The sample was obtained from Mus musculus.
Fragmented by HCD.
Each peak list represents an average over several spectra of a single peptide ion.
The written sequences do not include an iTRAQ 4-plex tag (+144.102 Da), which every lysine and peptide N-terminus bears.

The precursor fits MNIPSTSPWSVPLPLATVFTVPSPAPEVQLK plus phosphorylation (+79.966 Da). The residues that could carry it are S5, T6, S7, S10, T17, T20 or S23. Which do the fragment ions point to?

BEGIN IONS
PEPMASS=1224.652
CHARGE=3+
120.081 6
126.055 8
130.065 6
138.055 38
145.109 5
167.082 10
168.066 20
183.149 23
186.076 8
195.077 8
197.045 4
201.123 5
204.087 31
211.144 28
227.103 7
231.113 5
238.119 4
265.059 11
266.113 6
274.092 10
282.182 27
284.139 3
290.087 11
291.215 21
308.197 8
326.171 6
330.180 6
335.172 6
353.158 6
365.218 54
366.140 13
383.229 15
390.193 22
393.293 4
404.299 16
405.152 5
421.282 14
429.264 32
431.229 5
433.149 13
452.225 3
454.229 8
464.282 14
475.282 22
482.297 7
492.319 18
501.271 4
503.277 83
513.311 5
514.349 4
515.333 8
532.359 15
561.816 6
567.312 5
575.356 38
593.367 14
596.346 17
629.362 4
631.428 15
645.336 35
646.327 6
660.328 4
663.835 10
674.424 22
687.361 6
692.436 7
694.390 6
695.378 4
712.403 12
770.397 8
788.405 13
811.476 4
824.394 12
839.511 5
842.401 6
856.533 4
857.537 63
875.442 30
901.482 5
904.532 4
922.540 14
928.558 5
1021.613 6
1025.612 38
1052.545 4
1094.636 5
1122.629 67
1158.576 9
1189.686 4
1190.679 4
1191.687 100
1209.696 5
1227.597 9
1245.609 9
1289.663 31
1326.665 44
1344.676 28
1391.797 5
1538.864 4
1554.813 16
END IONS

ion(s): y10 2+ at 645.336 and y10 at 1289.663 | fits: S23 | does not fit: T20. Compatible with y10 2+ at 645.336 and y10 at 1289.663: S23. Not compatible: T17. Checked against y10 2+ at 645.336, y10 at 1289.663 and b11 at 1344.676: S23 fits, no fit for S10. The site is S23, and the peptide is written MNIPSTSPWSVPLPLATVFTVPS[Phospho]PAPEVQLK.

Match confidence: 0.99
Fragment assignments: 120.081 immonium F; 145.109 whole tag; 183.149 internal IP-CO; 201.123 internal TV; 211.144 internal IP; 227.103 internal PE; 265.059 internal PS[Phospho]; 282.182 internal PLA; 284.139 internal PW; 291.215 y1; 308.197 internal PLP; 326.171 internal PEV; 383.229 internal PLAT; 390.193 b2; 404.299 y2; 421.282 internal PLPL; 429.264 y6 2+; 433.149 internal PS[Phospho]PA; 454.229 internal PEVQ; 475.282 a3; 482.297 internal PLATV; 492.319 internal PLPLA; 503.277 b3; 513.311 y8 2+; 514.349 y3-H2O; 515.333 y3-NH3; 532.359 y3; 567.312 internal PEVQL; 593.367 internal PLPLAT; 596.346 y10-H3PO4 2+; 629.362 internal PLATVF; 631.428 y4; 645.336 y10 2+; 687.361 b5; 770.397 b6-H2O; 788.405 b6; 839.511 y6-H2O; 875.442 b7; 928.558 y7; 1025.612 y8; 1094.636 y9-H3PO4; 1158.576 b9; 1191.687 y10-H3PO4; 1227.597 b10-H2O; 1245.609 b10; 1289.663 y10; 1326.665 b11-H2O; 1344.676 b11; 1391.797 y12-H3PO4; 1538.864 y13-H3PO4; 1554.813 b13